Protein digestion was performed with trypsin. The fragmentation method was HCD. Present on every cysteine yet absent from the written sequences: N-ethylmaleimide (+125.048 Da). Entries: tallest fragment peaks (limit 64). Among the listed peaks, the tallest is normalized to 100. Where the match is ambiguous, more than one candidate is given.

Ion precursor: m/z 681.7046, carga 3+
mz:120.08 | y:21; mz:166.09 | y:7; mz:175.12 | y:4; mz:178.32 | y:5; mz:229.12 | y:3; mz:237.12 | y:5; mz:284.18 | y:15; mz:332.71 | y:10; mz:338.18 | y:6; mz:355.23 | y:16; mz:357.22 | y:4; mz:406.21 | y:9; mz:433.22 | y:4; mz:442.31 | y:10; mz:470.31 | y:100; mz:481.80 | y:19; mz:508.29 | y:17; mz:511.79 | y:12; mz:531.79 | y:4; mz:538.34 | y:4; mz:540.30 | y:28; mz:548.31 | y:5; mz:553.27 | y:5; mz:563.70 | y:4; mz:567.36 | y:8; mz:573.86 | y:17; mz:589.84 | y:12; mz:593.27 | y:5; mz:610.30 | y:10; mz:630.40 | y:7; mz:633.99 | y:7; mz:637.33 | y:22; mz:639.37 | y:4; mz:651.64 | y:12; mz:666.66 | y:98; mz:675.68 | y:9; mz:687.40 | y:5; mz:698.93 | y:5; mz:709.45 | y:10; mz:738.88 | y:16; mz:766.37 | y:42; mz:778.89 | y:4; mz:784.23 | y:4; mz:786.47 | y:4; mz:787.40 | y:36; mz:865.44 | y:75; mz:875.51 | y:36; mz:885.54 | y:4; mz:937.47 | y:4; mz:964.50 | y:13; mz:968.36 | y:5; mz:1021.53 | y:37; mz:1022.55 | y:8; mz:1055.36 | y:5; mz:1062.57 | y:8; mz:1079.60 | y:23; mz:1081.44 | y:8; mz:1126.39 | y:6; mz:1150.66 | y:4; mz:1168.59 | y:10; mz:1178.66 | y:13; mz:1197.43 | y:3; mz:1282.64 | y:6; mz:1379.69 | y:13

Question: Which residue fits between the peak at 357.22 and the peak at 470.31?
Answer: Spacing 113.09 -> leucine or isoleucine (L/I), residue mass 113.08.

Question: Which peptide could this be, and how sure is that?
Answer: RSLIPPPNFGVVEEGLYR
Match confidence: almost certain, 99%

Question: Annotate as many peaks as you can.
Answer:
120.08: F immonium
175.12: y1
229.12: int VE
284.18: b5++
332.71: b6++
338.18: y2
357.22: b3
406.21: int PPPN
433.22: y7++
442.31: a4
470.31: b4
508.29: y4
511.79: b9++
531.79: b10-NH3++
540.30: b10++
553.27: int PPPNF
567.36: b5
589.84: b11++
610.30: int PPPNFG
637.33: y5
639.37: b12++
738.88: y13++
766.37: y6
778.89: y14-NH3++
787.40: y14++
865.44: y7
875.51: b8
964.50: y8
1021.53: y9
1062.57: b10-NH3
1079.60: b10
1168.59: y10
1178.66: b11
1282.64: y11
1379.69: y12